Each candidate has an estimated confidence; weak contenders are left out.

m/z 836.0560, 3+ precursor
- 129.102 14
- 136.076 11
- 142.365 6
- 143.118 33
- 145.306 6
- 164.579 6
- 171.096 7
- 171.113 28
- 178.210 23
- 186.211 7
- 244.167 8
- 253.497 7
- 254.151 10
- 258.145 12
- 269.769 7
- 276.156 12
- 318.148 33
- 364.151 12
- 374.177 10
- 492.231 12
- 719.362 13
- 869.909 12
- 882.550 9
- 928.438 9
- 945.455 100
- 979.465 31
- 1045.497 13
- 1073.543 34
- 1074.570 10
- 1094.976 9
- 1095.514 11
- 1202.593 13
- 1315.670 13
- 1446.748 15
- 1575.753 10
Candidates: {"GLM[Oxidation]TMFAYEMLEKPENLTDEK": "probable", "GLMTM[Oxidation]FAYEMLEKPENLTDEK": "unlikely"}
The doubt is over which residue is modified.
Modified residues: oxidation on M3
Elemental formula: C109H172N24O37S3
Theoretical neutral mass: 2505.1477 Da
Precursor error: -0.6 ppm
Matched intensity: 69%
From protein: Farnesyl pyrophosphate synthase (LOC113504364, A0A7E5WP20)
Precursor neutral mass: 2505.146 Da
Stretches of unproven order: G1-L2, T4-A7, E9-M10, P14-E15, N16-L17, T18-D19, E20-K21
Interpreted peaks for the first candidate: 945.455 y8, 1073.543 y9, 318.148 b3, 143.118 a2, 171.113 b2, 129.102 y1-18, 1202.593 y10, 719.362 y6, 1315.670 y11, 869.909 y14^2, 276.156 y2, 364.151 internal-AYE, 258.145 y2-18, 492.231 y4, 136.076 Imm-Y, 1575.753 y13, 254.151 b3-64, 374.177 internal-EML, 928.438 y8-17

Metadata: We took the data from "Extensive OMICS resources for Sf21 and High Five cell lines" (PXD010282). Organisms in this study: Spodoptera frugiperda and Trichoplusia ni. Conditions of this sample: strain: High Five; material: cells; extract: tryptic peptides, high pH reversed-phase prefractionated; method: MaxQuant Andromeda peak list, HCD FTMS. Proteins were digested with trypsin. Fragment peaks have been charge-reduced to 1+ wherever their charge could be determined.